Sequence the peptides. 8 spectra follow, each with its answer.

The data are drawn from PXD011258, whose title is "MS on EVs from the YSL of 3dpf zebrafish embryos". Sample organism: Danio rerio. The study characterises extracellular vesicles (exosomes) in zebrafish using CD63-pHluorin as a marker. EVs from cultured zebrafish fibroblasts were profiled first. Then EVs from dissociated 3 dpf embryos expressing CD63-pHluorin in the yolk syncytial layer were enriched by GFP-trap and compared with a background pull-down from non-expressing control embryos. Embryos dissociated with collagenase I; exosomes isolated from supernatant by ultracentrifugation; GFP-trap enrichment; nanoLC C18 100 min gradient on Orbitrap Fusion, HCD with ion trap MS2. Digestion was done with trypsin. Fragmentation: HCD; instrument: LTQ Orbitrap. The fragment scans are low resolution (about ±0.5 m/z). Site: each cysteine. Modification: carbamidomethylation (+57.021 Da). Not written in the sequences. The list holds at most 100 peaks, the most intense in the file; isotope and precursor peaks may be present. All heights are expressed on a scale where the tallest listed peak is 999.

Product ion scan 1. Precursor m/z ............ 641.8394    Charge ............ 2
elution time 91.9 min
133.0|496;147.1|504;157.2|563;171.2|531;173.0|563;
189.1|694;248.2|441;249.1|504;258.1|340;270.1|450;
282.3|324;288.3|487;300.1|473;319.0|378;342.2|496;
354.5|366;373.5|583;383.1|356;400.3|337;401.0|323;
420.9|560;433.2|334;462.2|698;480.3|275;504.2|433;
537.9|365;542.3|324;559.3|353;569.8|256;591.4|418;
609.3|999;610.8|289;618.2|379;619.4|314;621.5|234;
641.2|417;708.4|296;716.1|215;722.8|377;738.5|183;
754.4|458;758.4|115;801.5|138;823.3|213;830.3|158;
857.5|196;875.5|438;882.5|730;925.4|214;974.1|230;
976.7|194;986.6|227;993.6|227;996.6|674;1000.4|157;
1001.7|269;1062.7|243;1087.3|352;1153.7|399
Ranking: {"ESALCLFTLTK": 0.99}
Calculated mass: 1281.6639 Da
Measured neutral mass: 1281.664 Da
Order taken from the database: S2-A3, C5-L6, T8-L9
Peaks accounted for:
y1+	147.1
a2+	189.1
y2+	248.2
b3-H2O+	270.1
b3+	288.3
b4-H2O+	383.1
y4+	462.2
y5+	609.3
y7+	882.5
y10+	1153.7

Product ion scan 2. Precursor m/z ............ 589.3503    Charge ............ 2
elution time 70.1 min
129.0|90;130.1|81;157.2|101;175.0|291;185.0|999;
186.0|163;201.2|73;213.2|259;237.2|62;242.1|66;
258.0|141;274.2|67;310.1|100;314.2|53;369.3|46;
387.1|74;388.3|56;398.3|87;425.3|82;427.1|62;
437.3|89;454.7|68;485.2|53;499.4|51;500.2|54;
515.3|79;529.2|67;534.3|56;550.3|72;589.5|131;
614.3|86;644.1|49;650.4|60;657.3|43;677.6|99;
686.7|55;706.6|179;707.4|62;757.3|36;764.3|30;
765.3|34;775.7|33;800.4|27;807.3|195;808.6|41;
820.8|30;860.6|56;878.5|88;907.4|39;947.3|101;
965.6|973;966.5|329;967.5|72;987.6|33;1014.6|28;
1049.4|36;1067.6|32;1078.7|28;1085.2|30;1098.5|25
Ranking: {"VISATGVLYVR": 0.99}
Calculated mass: 1176.6867 Da
Measured neutral mass: 1176.686 Da
Order taken from the database: none
Peaks accounted for:
y1-H2O+	157.2
y1+	175.0
a2+	185.0
b2+	213.2
y2+	274.2
y3+	437.3
b6+	529.2
y4+	550.3
y6+	706.6
y6+ isotope	707.4
y7+	807.3
y8-H2O+	860.6
y8+	878.5
y9+	965.6
y9+ isotope	966.5
y10+	1078.7

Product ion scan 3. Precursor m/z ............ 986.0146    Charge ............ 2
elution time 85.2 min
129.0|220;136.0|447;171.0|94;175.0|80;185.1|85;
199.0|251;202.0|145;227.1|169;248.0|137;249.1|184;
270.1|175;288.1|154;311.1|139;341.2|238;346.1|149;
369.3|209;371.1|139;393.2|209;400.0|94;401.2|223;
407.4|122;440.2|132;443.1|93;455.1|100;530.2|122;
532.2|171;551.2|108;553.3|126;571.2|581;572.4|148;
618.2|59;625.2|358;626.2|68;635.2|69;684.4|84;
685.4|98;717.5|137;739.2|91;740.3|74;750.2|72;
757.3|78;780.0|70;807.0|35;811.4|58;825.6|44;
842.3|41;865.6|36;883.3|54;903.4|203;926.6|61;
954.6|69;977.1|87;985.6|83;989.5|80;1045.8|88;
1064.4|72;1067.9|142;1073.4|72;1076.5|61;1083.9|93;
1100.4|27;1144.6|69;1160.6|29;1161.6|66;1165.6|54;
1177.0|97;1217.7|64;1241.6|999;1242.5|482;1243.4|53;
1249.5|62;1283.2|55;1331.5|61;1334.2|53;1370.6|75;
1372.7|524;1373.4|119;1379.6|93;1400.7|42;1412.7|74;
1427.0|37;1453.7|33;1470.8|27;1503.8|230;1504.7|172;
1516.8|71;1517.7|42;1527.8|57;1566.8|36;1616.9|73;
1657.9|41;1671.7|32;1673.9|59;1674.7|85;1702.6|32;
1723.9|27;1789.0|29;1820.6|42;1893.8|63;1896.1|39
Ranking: {"VVVGLMMPAAVYDAHELR": 0.99}
Calculated mass: 1970.0118 Da
Measured neutral mass: 1970.015 Da
Order taken from the database: A10-V11, Y12-D13, A14-E16
Peaks accounted for:
Y immonium	136.0
a2+	171.0
y1+	175.0
b2+	199.0
a3+ or y2-H2O+	270.1
y2+	288.1
a5+	440.2
a6+	571.2
y5+	625.2
y5+ isotope	626.2
y7+	903.4
precursor-H2O++	977.1
y9+	1073.4
y10+	1144.6
y11+	1241.6
y11+ isotope	1242.5
y12+	1372.7
y13+	1503.8
y13+ isotope	1504.7
y14+	1616.9
y15+	1673.9

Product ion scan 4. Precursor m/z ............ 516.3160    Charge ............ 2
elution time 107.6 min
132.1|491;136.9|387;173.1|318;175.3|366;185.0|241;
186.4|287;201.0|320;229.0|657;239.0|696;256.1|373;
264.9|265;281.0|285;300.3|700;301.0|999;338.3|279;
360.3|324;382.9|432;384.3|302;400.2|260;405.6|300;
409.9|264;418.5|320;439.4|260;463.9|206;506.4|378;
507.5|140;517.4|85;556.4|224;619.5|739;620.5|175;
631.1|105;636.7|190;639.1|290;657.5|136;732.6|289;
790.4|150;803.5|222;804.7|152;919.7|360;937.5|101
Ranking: {"LDAILALFR": 0.99}
Calculated mass: 1030.6175 Da
Measured neutral mass: 1030.617 Da
Order taken from the database: L1-A3, A6-F8
Peaks accounted for:
y1+	175.3
b3+	300.3
y4+	506.4
y5+	619.5
y5+ isotope	620.5
y6+	732.6

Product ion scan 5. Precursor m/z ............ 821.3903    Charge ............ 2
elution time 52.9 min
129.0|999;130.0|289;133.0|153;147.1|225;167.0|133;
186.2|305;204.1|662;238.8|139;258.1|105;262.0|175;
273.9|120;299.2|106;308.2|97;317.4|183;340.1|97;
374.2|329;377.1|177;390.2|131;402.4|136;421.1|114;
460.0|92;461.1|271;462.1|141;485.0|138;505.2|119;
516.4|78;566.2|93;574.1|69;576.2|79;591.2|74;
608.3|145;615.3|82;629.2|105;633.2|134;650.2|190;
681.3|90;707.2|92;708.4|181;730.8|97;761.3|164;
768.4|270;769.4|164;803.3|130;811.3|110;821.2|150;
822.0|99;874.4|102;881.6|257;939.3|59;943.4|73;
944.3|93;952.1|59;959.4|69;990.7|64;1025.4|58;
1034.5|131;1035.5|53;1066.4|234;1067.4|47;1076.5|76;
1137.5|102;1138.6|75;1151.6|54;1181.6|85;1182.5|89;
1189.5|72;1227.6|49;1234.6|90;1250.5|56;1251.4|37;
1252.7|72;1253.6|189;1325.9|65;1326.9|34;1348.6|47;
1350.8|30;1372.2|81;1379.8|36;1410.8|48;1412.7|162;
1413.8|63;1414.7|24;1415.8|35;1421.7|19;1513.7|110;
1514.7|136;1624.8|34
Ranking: {"KTCDAGQLCFSGLGK": 0.99}
Calculated mass: 1640.7651 Da
Measured neutral mass: 1640.766 Da
Order taken from the database: none
Peaks accounted for:
y1-H2O+	129.0
y1+	147.1
y2-H2O+	186.2
y2+	204.1
y3-H2O+	299.2
y3+	317.4
y4+	374.2
b3+	390.2
y5+	461.1
b4+	505.2
b5+	576.2
y6+	608.3
b6-H2O+	615.3
b6+	633.2
b7+	761.3
y7+	768.4
y7+ isotope	769.4
b8+	874.4
y8+	881.6
b9+	1034.5
b9+ isotope	1035.5
y10+	1066.4
y10+ isotope	1067.4
y11+	1137.5
y11+ isotope	1138.6
b10+	1181.6
y12-H2O+	1234.6
b11-H2O+	1250.5
y12+	1252.7
y13+	1412.7
y13+ isotope	1413.8
b13-NH3+	1421.7
y14+	1513.7

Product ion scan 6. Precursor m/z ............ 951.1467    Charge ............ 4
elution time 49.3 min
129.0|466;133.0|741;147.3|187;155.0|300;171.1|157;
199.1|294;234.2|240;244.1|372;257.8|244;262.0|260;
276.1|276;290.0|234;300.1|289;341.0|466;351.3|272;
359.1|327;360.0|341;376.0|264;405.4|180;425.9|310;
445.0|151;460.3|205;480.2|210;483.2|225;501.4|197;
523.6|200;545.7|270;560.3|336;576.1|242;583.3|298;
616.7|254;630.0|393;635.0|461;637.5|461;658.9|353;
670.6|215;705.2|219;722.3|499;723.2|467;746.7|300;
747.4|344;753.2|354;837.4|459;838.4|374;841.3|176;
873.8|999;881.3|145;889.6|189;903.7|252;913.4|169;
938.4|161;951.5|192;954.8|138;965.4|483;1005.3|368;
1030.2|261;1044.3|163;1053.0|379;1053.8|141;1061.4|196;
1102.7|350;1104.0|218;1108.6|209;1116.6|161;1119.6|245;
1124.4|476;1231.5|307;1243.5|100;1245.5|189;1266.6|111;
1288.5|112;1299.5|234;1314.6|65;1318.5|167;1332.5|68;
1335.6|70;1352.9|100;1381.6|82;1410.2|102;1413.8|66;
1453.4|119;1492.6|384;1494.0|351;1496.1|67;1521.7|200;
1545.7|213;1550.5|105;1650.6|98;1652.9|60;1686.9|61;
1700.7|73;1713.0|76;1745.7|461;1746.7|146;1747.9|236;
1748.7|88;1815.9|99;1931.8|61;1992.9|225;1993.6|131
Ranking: {"CTDTKFQGPTCEICPTCPGVCTEHKDCVQCR": 0.99}
Calculated mass: 3800.5602 Da
Measured neutral mass: 3800.558 Da
Order taken from the database: C1-T2, D3-F6, P9-C17, P18-V20, C27-R31
Peaks accounted for:
a1+	133.0
a2+	234.2
b2-H2O+	244.1
b2+	262.0
b3-H2O+	359.1
y7++	483.2
y5+	722.3
y11++	746.7
b6+	753.2
y6+	837.4
b7+	881.3
b15-H2O++ or y21+++	889.6
b8+	938.4
y7+	965.4
y8+	1102.7
b10-NH3+	1119.6
y9+	1231.5
y10-H2O+	1314.6
y10+	1332.5
b24-H2O++	1410.2
y11+	1492.6
b13-NH3+	1521.7
y14+	1745.7
y14+ isotope	1746.7

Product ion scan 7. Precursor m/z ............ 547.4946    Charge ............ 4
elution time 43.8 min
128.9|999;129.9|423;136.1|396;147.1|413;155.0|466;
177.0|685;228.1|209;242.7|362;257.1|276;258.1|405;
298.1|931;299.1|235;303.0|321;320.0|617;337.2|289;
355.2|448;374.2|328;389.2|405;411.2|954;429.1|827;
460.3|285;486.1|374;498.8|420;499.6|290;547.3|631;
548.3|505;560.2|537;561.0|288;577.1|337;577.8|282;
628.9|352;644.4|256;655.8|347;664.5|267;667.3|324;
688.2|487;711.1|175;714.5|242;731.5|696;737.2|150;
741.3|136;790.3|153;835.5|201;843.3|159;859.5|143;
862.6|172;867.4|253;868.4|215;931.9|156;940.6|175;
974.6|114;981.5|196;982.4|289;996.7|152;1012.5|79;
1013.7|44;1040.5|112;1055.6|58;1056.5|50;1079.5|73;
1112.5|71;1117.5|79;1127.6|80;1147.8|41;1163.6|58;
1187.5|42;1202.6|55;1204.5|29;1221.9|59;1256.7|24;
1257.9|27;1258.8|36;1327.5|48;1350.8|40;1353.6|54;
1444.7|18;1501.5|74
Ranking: {"HCMMQATAEMHQSALANQK": 0.99}
Calculated mass: 2185.9489 Da
Measured neutral mass: 2185.949 Da
Order taken from the database: H1-C2, A6-T7, A14-L15, N17-Q18
Peaks accounted for:
y1+	147.1
y2-H2O+	257.1
b2+	298.1
y3+	389.2
b3+	429.1
y4+	460.3
y9++	498.8
b4+	560.2
y11++	628.9
y6+	644.4
y12++	664.5
b5+	688.2
y7+	731.5
b6-H2O+	741.3
b7-NH3+	843.3
y8+	859.5
y9+	996.7
y10+	1127.6
y11+	1256.7
y12+	1327.5

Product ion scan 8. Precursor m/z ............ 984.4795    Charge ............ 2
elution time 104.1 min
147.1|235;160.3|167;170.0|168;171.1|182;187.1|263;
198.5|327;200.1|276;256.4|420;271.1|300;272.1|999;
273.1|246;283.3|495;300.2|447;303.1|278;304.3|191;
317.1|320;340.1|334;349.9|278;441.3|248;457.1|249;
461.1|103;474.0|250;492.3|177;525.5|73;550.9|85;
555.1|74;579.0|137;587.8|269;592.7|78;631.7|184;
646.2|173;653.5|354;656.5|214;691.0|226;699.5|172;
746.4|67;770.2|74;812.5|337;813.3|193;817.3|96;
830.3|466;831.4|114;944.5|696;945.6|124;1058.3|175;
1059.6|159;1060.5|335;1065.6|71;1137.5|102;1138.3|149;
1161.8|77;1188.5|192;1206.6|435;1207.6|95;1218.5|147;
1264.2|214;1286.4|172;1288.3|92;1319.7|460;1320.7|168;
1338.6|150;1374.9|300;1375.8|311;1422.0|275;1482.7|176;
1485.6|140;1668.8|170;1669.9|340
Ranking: {"WLADYLFDNPIETSGAR": 0.99}
Calculated mass: 1966.9425 Da
Measured neutral mass: 1966.944 Da
Order taken from the database: W1-L2, A3-D4, P10-S14, G15-R17
Peaks accounted for:
a2+	272.1
b2+	300.2
y3+	303.1
y8+	830.3
y8+ isotope	831.4
y9+	944.5
y9+ isotope	945.6
y10+	1059.6
y11+	1206.6
y11+ isotope	1207.6
b10-NH3+	1218.5
y12+	1319.7
y12+ isotope	1320.7
y13+	1482.7
y15+	1668.8